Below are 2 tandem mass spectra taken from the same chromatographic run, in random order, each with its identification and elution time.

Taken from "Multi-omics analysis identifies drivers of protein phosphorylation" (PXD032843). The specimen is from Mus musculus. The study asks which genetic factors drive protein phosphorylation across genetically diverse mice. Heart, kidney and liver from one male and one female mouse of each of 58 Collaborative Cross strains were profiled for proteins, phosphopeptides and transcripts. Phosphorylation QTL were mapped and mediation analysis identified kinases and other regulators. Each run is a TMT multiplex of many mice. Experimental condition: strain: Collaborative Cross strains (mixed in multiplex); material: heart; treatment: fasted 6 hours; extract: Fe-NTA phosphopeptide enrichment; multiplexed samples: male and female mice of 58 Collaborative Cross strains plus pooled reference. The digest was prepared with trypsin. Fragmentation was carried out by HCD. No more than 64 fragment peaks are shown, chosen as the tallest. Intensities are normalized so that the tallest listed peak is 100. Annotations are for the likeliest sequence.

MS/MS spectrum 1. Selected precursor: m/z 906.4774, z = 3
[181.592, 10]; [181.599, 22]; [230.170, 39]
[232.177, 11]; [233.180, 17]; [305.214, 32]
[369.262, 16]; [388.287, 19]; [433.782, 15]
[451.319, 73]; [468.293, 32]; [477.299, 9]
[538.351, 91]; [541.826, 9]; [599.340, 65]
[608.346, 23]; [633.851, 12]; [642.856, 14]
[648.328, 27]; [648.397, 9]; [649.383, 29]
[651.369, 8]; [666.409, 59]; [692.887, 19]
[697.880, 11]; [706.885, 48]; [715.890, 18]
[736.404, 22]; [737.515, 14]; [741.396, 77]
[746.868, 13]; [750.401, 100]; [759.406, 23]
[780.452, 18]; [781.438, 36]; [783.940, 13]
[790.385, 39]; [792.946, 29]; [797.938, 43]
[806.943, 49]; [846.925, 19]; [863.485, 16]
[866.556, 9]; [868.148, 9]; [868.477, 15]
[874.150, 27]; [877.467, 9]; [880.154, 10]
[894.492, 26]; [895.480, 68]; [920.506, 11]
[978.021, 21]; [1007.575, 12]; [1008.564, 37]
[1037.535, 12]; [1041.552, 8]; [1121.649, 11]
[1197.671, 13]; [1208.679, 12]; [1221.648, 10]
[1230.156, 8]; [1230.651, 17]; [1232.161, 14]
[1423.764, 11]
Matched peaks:
m/z 451.319: y1
m/z 538.351: y2
m/z 666.409: y3
m/z 780.452: y4
m/z 894.492: y5
m/z 1007.575: y6
m/z 737.515: b1
m/z 369.262: b1++
m/z 866.556: b2
m/z 433.782: b2++
m/z 648.328: b5++
m/z 648.397: y3-H2O
m/z 649.383: y3-NH3
m/z 877.467: y5-NH3
m/z 468.293: b3-H3PO4++
m/z 541.826: b4-H3PO4++
m/z 1197.671: b5-H3PO4
m/z 599.340: b5-H3PO4++
m/z 642.856: b6-H3PO4++
m/z 706.885: b7-H3PO4++
m/z 746.868: b7-H2O++
m/z 750.401: b8-H3PO4++
m/z 790.385: b8-H2O++
m/z 806.943: b9-H3PO4++
m/z 846.925: b9-H2O++
m/z 863.485: b10-H3PO4++
m/z 920.506: b11-H3PO4++
m/z 1041.552: b13-H3PO4++
m/z 305.214: whole tag
Matches:
1. [TMTpro]-K[TMTpro]ES[Phospho]FDSQSLINNQSK[TMTpro] (very high, 99%)
Eluted at 68.1 min

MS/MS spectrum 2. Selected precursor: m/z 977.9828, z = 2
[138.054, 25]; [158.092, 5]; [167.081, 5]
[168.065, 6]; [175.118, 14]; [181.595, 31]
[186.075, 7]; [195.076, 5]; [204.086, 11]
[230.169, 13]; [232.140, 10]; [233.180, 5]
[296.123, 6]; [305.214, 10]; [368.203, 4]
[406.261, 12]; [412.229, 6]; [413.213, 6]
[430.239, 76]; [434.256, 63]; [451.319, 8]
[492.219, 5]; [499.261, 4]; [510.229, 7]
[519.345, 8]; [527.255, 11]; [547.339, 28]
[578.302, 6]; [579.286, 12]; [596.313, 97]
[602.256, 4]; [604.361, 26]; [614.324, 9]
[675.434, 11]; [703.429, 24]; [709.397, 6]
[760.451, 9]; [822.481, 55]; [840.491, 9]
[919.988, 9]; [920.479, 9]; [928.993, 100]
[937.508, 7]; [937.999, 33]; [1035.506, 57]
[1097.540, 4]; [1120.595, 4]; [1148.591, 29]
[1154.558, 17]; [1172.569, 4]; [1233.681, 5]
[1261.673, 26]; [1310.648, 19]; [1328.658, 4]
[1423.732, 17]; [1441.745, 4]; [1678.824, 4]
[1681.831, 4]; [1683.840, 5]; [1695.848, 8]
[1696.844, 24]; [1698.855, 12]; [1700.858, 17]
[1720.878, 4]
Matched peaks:
m/z 175.118: y1
m/z 232.140: y2
m/z 430.239: y4
m/z 434.256: b1
m/z 547.339: b2
m/z 604.361: b3
m/z 703.429: b4
m/z 760.451: b5
m/z 920.479: b6
m/z 1035.506: b7
m/z 1148.591: b8
m/z 1261.673: b9
m/z 158.092: y1-NH3
m/z 412.229: y4-H2O
m/z 413.213: y4-NH3
m/z 499.261: y5-H3PO4
m/z 596.313: y6-H3PO4
m/z 709.397: y7-H3PO4
m/z 822.481: y8-H3PO4
m/z 937.508: y9-H3PO4
m/z 1097.540: y10-H3PO4
m/z 1154.558: y11-H3PO4
m/z 1310.648: y13-H3PO4
m/z 1423.732: y14-H3PO4
m/z 406.261: a1
m/z 519.345: a2
m/z 675.434: a4
m/z 1120.595: a8
m/z 1233.681: a9
m/z 928.993: precursor-H3PO4++
m/z 305.214: whole tag
Matches:
1. [TMTpro]-EIGVGC[Carbamidomethyl]DLLPS[Phospho]PTGR (very high, 99%)
Eluted at 89.1 min